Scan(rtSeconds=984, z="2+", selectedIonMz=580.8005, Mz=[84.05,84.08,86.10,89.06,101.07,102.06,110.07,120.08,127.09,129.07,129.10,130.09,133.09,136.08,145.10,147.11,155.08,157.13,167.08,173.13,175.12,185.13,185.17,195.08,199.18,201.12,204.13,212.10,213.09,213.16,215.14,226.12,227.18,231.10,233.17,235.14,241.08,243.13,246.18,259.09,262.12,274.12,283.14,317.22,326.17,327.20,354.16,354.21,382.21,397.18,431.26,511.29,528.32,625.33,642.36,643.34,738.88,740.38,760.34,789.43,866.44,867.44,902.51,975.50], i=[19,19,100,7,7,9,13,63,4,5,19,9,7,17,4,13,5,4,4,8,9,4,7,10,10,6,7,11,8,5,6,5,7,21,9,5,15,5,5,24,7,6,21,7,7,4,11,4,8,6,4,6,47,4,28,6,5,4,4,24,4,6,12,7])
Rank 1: EELFNPNAVK
Estimated confidence: 0.99
Calculated monoisotopic mass: 1159.5873 Da | Error: -0.8 ppm | Intensity explained: 69% | Cleavages seen: 8 of 9 | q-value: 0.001 | Order taken from the database: none
Fragment matches:
- immonium E-H2O, 84.05
- immonium K-NH3, 84.08
- immonium L/I, 86.10
- a1, 102.06
- immonium F, 120.08
- y1-H2O, 129.10
- y1-NH3, 130.09
- y1, 147.11
- int. NP, 212.10
- int. EL-CO, 215.14
- a2, 231.10
- b2-H2O, 241.08
- int. EL, 243.13
- y2, 246.18
- b2, 259.09
- int. FN, 262.12
- int. PNA, 283.14
- y3, 317.22
- b3-H2O, 354.16
- int. PNAV, 382.21
- int. NPNA, 397.18
- y4, 431.26
- y5-NH3, 511.29
- y5, 528.32
- y6-NH3, 625.33
- y6, 642.36
- y7, 789.43
- y8, 902.51

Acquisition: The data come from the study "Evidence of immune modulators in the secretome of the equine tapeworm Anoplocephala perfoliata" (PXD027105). Sample details: organism: Anoplocephala perfoliata; material: excretory-secretory products (culture supernatant of adult worms); medium: supplemented DMEM; time: 5 h in vitro maintenance. Enzymatic digestion was performed using trypsin. Measured on Q Exactive HF.